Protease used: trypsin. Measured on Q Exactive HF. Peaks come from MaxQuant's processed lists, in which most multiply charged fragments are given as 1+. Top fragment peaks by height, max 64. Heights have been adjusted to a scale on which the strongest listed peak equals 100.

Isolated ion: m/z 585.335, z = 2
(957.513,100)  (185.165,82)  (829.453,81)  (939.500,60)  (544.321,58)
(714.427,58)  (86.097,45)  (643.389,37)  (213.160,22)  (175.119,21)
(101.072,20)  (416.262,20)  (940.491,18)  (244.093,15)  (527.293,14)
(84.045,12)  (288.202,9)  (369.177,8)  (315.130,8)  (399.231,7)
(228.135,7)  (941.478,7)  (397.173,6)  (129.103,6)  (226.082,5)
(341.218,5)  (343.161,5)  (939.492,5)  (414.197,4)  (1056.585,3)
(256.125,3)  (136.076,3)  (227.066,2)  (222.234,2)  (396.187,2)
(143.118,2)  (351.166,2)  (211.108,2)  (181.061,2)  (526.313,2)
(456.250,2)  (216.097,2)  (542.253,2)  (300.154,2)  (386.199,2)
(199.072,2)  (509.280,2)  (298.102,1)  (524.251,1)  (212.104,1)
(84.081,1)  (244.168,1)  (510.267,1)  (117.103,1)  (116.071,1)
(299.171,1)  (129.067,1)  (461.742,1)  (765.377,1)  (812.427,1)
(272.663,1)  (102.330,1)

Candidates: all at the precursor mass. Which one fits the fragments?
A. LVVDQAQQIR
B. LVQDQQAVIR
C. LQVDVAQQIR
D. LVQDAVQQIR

LVQDAVQQIR, listed as D.

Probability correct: 99%
Labelled peaks: 84.045 [immonium Q-NH3], 86.097 [immonium L/I], 101.072 [immonium Q], 175.119 [y1], 185.165 [a2], 213.160 [b2], 216.097 [internal-QD-CO], 228.135 [internal-VQ], 244.093 [internal-QD], 288.202 [y2], 299.171 [internal-AVQ], 315.130 [internal-QDA], 341.218 [b3], 343.161 [internal-VQD], 399.231 [y3-NH3], 414.197 [internal-VQDA], 416.262 [y3], 456.250 [b4], 526.313 [y4-H2O], 527.293 [y4-NH3], 544.321 [y4], 643.389 [y5], 714.427 [y6], 812.427 [y7-NH3], 829.453 [y7], 939.500 [y8-H2O], 940.491 [y8-NH3], 957.513 [y8], 1056.585 [y9]